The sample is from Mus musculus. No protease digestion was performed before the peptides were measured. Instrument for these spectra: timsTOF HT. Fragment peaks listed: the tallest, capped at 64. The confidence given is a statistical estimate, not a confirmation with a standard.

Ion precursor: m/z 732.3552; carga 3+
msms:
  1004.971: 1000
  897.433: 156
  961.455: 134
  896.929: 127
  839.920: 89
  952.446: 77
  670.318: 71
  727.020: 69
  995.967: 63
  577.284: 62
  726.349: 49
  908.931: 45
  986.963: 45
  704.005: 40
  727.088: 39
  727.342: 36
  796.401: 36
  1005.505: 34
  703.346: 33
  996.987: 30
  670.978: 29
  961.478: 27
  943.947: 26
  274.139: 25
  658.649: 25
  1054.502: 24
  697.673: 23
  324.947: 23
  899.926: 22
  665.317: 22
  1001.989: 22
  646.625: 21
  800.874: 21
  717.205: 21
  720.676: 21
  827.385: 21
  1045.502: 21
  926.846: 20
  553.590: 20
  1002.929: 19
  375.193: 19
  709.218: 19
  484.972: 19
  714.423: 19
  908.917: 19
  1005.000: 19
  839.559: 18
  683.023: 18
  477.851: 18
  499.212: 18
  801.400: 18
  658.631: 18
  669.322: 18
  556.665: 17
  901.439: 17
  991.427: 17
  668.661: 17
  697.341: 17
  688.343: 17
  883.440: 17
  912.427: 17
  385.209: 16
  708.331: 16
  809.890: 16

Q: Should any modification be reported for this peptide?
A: None to report.

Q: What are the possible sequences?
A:
1) SVSENSWSNFKSKHPSSISS (confidence 99%)

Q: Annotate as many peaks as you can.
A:
* 577.28 = y6
* 703.35 = y13²⁺
* 796.40 = y14²⁺
* 839.92 = y15²⁺
* 896.93 = y16²⁺
* 961.46 = y17²⁺
* 1004.97 = y18²⁺
* 670.32 = y18³⁺
* 1054.50 = y19²⁺
* 274.14 = b3
* 991.43 = b9
* 809.89 = b14²⁺
* 1001.99 = b18²⁺
* 1045.50 = b19²⁺
* 375.19 = y4-H2O
* 912.43 = y9-NH3
* 952.45 = y17-H2O²⁺
* 995.97 = y18-H2O²⁺
* 499.21 = b5-H2O
* 800.87 = b14-H2O²⁺
* 726.35 = precursor-H2O³⁺
* 385.21 = int PSSI
* 897.43 = y16²⁺+i